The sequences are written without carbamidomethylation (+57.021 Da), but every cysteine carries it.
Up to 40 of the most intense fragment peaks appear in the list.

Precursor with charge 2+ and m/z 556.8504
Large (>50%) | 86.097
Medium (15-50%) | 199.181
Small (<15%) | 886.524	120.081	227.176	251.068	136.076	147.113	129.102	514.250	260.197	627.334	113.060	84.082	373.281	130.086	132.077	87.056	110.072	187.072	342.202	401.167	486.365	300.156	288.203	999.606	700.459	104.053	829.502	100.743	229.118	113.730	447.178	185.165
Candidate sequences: {"LLGEVDLLIK": "good"}
Cleavages seen: 8 of 9 | Precursor neutral mass: 1111.686 Da
Explained peaks: K-NH3 immonium = 84.082, L/I immonium = 86.097, y1-H2O = 129.102, y1-NH3 = 130.086, y1 = 147.113, internal-GE = 187.072, a2 = 199.181, b2 = 227.176, internal-EV = 229.118, y2 = 260.197, internal-LGE = 300.156, internal-DLL = 342.202, y3 = 373.281, internal-GEVD = 401.167, y4 = 486.365, b6 = 627.334, y6 = 700.459, y7 = 829.502, y8 = 886.524, y9 = 999.606

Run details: Proteins were proteolysed with trypsin. The instrument used was Q Exactive.